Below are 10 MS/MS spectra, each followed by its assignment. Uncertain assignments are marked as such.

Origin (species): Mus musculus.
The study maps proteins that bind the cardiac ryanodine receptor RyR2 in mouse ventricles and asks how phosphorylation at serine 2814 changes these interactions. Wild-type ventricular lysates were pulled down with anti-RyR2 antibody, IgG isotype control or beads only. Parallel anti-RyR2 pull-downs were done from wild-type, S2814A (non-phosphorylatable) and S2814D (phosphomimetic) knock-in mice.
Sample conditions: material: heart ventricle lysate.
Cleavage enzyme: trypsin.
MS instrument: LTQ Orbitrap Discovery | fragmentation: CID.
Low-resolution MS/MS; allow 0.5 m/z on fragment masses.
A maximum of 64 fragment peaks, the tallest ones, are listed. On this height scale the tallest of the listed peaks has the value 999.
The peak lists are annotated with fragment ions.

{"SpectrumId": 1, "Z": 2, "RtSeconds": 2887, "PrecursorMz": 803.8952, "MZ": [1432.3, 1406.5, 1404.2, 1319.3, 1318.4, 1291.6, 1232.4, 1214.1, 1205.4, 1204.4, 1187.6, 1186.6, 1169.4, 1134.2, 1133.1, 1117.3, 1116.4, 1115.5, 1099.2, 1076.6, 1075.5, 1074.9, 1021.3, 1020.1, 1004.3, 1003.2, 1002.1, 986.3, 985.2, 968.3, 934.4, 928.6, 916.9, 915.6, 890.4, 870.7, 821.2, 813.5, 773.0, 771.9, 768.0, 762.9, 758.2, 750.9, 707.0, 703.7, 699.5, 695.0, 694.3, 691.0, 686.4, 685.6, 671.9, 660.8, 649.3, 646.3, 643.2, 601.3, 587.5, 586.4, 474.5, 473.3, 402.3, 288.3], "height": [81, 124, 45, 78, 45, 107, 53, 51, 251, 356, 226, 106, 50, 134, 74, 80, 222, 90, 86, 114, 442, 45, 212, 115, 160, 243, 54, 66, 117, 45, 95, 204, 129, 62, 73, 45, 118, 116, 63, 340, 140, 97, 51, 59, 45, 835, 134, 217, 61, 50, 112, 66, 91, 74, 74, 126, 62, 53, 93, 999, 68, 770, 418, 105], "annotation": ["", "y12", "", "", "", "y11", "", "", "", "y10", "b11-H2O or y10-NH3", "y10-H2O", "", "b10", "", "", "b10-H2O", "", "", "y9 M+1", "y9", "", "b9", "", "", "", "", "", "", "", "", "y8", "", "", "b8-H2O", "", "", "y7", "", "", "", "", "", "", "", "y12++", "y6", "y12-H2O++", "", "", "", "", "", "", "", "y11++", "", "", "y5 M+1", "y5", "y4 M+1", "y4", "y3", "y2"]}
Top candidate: SLN[+0.9840]SEM[+15.9949]DNILANLR, 98%
Modified residues: deamidation on N3 and oxidation on M6
Molecular formula: C65H111N19O26S
Intensity explained: 63%
Backbone bonds with an ion: 11 of 13

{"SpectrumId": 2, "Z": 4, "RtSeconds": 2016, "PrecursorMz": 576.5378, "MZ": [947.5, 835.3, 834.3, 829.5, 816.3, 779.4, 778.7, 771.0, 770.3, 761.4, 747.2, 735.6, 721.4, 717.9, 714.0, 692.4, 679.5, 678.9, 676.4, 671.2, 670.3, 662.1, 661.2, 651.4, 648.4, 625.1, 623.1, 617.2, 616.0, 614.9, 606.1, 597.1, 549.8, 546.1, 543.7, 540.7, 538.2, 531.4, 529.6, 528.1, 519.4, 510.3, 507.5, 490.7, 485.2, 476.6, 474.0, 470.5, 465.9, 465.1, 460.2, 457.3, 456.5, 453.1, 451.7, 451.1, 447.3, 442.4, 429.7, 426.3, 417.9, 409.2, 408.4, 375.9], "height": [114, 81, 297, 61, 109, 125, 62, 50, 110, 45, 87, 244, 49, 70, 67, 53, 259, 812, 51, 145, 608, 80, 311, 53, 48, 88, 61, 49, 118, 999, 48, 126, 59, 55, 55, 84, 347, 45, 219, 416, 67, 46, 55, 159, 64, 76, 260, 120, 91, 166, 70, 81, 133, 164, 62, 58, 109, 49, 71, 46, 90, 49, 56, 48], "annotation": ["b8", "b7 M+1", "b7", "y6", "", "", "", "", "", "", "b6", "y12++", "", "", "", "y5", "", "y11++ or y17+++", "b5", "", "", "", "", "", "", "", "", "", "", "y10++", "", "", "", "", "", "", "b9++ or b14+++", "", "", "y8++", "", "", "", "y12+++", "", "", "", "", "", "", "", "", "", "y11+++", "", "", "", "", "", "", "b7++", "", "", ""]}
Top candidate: IRENM[+31.9898]ASLQSSPQHQELFR, 85%
Modified residues: dioxidation on M5
Molecular formula: C96H155N31O33S
Intensity explained: 44%
Backbone bonds with an ion: 8 of 18

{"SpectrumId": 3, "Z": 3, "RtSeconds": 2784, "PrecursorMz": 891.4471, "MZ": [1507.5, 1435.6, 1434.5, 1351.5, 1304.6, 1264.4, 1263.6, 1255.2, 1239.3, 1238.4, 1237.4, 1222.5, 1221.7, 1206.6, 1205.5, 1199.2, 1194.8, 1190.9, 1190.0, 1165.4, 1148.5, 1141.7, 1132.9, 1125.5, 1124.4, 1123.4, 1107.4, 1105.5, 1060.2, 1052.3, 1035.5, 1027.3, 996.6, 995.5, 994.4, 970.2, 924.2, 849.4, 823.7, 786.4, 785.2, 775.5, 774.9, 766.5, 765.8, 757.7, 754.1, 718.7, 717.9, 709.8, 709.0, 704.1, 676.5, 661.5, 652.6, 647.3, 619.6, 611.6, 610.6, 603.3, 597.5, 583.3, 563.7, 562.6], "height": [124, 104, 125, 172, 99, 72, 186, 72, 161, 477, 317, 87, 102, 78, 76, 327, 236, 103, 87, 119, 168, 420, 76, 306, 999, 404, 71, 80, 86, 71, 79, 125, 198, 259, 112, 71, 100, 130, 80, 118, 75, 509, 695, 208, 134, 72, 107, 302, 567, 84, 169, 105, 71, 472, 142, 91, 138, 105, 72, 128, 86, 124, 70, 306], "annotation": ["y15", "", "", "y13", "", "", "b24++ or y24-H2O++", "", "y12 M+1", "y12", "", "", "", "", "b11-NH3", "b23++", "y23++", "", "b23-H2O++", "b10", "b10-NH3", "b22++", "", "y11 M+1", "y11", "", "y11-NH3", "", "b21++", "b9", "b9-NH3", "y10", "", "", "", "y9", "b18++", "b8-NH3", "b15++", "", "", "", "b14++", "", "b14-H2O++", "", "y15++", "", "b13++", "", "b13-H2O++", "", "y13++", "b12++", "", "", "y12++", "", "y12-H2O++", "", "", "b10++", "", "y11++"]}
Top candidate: QRPGQGLEWIGVINPGSGGTNYN[+0.9840]EK, 75%; else QRPGQGLEWIGVINPGSGGTN[+0.9840]YNEK, 20%

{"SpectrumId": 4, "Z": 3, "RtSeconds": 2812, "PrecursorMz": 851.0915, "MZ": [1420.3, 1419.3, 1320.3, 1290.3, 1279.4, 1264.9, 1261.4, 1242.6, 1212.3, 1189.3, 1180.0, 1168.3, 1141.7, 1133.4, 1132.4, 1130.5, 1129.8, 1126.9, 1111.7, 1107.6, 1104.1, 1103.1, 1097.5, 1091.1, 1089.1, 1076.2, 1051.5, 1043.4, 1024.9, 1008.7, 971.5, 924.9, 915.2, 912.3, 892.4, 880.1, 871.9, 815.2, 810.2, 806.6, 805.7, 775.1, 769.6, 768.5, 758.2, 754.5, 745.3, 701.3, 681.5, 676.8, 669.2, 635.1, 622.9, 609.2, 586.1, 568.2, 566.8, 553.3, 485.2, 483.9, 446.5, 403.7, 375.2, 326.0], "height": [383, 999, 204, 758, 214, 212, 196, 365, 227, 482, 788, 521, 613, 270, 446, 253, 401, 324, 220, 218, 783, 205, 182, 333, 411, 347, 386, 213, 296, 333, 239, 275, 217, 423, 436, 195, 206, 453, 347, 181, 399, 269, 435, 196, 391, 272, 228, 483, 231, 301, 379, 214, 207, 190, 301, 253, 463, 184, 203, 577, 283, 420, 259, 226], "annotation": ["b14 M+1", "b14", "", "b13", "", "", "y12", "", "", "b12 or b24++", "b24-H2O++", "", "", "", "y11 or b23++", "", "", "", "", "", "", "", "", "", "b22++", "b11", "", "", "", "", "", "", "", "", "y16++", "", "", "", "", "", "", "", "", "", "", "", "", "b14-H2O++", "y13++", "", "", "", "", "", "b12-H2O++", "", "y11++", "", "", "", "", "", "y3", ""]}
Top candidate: VASGQALAAFC[+57.0215]LTEPSSGSD[+57.0215]VASIR, 35%

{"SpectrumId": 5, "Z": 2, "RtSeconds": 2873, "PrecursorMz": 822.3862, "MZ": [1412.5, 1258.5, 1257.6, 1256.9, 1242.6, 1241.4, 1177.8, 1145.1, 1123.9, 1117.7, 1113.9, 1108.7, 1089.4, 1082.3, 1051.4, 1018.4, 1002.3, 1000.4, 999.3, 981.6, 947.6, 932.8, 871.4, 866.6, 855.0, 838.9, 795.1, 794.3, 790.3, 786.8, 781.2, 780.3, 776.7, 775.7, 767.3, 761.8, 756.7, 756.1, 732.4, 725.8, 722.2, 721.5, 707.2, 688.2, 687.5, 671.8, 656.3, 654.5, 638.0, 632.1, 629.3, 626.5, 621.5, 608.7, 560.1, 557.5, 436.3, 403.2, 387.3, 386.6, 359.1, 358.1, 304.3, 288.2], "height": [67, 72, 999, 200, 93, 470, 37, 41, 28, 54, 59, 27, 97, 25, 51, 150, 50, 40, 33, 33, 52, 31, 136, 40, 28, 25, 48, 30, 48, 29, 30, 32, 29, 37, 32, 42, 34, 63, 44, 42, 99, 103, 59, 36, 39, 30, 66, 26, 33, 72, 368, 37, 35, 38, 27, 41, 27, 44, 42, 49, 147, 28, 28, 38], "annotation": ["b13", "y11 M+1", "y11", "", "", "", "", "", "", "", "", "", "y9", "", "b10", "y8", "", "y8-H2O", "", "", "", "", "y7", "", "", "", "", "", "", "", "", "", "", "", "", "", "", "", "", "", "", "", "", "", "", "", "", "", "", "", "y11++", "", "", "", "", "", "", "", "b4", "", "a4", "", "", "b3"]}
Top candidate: MVGVPAAFDM[+31.9898]M[+15.9949]LTGR, 90%
Modified residues: dioxidation on M10 and oxidation on M11
Molecular formula: C69H114N18O22S3
Intensity explained: 44%
Backbone bonds with an ion: 7 of 14

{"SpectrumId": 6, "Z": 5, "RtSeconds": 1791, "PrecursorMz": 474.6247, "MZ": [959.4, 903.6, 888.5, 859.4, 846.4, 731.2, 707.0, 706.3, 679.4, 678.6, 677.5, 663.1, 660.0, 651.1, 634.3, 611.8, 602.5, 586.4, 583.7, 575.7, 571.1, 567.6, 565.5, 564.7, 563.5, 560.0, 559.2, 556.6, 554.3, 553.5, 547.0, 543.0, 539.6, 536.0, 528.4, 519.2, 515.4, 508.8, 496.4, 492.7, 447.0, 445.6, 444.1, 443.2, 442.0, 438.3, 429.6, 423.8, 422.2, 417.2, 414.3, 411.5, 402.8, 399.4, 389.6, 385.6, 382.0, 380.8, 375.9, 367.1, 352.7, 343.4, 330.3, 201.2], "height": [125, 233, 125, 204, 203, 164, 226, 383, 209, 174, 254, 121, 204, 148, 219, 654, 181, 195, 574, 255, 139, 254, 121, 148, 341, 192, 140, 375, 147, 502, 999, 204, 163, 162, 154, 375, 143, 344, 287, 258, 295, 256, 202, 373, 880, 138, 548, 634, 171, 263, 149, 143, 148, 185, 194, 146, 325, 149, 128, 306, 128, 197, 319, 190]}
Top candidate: unidentified

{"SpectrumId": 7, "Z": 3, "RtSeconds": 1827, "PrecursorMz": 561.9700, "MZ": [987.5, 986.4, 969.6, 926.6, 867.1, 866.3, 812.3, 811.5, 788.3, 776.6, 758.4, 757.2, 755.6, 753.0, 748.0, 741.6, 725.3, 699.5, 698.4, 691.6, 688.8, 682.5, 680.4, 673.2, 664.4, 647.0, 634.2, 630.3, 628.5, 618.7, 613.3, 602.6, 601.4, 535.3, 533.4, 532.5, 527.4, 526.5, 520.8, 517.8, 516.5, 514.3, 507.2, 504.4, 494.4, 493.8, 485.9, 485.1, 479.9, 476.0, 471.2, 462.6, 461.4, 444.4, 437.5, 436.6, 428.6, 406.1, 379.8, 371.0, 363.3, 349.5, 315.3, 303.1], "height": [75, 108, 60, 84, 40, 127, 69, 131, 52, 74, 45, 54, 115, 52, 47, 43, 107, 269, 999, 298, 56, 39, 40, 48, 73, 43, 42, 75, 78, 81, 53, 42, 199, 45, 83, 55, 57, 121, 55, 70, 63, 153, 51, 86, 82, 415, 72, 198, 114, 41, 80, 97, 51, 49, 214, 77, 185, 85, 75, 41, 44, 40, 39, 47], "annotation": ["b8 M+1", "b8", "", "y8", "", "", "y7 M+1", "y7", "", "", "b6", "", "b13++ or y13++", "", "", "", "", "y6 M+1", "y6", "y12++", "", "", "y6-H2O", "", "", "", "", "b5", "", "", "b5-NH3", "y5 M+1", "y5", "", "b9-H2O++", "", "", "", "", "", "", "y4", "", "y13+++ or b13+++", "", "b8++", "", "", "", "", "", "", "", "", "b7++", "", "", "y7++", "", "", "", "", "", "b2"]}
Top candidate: C[+71.0371]KVNNKDLPSPIER, 75%

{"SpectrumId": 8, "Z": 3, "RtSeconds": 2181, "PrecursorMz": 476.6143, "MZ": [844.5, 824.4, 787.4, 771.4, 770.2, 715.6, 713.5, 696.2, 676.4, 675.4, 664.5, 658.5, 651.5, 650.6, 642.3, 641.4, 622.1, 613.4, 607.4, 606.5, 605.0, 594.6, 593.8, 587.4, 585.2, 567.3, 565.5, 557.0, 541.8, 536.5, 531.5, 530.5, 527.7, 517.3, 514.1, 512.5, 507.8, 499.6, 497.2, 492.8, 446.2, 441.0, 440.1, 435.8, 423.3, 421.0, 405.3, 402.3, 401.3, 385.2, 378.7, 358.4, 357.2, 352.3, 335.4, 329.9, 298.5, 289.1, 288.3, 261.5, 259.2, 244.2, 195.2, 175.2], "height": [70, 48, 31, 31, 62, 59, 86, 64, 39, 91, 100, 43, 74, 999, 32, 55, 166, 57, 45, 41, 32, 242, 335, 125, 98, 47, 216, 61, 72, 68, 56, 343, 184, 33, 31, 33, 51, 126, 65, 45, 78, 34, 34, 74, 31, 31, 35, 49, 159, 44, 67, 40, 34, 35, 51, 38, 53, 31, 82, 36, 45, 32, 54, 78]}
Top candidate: unknown

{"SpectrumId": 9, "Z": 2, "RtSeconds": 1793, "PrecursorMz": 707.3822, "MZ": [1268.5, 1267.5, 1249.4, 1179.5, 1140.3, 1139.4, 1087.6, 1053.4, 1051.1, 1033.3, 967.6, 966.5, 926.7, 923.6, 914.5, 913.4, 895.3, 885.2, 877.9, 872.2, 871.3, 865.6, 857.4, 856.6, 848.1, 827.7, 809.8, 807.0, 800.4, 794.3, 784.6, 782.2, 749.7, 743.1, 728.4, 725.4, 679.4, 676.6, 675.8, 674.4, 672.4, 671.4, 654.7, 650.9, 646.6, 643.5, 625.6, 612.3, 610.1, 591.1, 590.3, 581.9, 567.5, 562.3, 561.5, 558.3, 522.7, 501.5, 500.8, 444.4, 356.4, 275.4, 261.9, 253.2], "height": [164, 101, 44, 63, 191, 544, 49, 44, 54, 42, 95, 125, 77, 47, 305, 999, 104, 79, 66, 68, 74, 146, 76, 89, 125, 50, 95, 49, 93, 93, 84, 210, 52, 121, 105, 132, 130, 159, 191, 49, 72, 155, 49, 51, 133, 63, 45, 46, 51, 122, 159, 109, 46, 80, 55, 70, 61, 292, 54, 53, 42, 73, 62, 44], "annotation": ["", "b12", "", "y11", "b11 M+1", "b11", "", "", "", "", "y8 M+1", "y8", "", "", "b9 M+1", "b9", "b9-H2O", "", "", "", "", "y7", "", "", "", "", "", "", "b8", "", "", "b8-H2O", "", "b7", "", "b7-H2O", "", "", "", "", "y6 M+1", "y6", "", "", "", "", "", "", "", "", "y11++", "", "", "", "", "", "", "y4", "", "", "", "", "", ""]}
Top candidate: SFGGVTH[+57.0215]GLPEKK, 75%

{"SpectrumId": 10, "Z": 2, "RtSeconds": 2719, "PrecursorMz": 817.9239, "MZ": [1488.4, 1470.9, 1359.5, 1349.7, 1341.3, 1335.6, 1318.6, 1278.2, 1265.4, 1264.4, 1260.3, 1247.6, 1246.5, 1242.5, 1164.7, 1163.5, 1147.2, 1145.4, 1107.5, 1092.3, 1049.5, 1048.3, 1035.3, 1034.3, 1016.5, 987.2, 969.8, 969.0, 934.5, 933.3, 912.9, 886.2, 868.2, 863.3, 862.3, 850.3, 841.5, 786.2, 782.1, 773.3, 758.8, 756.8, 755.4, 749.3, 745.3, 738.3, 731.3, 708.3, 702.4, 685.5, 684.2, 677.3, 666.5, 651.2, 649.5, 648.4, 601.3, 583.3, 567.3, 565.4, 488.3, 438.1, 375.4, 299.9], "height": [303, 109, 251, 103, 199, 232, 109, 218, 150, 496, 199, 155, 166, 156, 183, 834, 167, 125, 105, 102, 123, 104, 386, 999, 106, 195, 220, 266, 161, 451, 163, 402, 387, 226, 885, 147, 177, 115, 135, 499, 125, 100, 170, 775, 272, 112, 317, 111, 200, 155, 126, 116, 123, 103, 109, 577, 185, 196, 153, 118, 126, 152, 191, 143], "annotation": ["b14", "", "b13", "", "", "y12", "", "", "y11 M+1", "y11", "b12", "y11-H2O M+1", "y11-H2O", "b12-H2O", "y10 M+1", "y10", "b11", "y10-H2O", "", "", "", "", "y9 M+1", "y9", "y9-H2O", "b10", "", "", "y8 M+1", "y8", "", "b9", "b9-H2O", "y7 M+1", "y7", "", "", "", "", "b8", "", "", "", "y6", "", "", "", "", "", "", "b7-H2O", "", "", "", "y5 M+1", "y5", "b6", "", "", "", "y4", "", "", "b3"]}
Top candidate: VGE[+14.0157]ATETALTC[+57.0215]LVEK, 85%
Modified residues: methylation on E3 and carbamidomethylation on C11
Molecular formula: C69H119N17O26S
Intensity explained: 67%
Backbone bonds with an ion: 12 of 14